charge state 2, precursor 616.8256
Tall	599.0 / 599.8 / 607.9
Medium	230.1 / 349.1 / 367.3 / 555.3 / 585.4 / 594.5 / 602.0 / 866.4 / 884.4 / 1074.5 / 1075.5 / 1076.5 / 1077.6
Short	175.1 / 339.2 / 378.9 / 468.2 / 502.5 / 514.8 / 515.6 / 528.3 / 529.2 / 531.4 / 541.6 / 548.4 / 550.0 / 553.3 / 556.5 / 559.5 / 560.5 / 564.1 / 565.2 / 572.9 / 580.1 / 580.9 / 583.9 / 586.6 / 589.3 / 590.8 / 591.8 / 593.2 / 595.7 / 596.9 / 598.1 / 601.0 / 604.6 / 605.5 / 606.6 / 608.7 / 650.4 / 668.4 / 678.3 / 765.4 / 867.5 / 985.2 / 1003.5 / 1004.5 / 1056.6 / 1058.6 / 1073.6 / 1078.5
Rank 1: [+229.1629]-HTSISESSR (0.99)
Mods: a TMT 6/10/11-plex tag on the N-terminus
Intensity explained: 32%
Bond coverage: 6 of 8
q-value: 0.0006
Source protein: Utrophin (UTRN, P46939)
Residues: 823-831
Protein's organism: Homo sapiens
Order not shown by the fragments: S5-E6
What each peak is: y1 = 175.1; a1 = 339.2; y3 = 349.1; b1 = 367.3; b2 = 468.2; b3 = 555.3; precursor-H2O++ = 607.9; b4-H2O = 650.4; b4 = 668.4; y6 = 678.3; y7 = 765.4; y8 = 866.4; y8 isotope = 867.5; b6 = 884.4; b8 = 1058.6

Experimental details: Organism of origin: Homo sapiens. The proteins underwent trypsin digestion. MS2 spectra: CID, acquired on Orbitrap Fusion. Fragment m/z values are accurate only to about 0.5.